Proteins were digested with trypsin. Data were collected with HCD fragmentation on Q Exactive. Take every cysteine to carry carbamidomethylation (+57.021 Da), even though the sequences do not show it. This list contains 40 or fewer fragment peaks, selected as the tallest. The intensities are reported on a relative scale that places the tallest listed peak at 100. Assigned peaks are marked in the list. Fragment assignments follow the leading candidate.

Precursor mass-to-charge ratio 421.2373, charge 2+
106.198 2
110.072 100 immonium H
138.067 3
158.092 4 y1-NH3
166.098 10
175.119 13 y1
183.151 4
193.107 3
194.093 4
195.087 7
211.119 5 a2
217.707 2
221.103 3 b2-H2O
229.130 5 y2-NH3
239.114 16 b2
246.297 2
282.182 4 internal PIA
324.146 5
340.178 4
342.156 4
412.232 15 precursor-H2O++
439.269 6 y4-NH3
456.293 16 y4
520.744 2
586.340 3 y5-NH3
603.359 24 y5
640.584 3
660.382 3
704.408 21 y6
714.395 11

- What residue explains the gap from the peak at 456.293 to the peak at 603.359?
  They sit 147.066 apart, and that matches phenylalanine (F) (residue mass 147.068).

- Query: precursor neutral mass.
  Multiplying (m/z − 1.00728) by 2 gives a neutral mass of 840.460 Da.

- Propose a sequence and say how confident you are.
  {"HTFPIAR": "98%"}

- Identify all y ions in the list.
  y1, y4, y5 and y6.

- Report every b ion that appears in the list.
  b2.

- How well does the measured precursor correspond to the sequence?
  Theory gives m/z 421.2376; the error is then -0.7 ppm.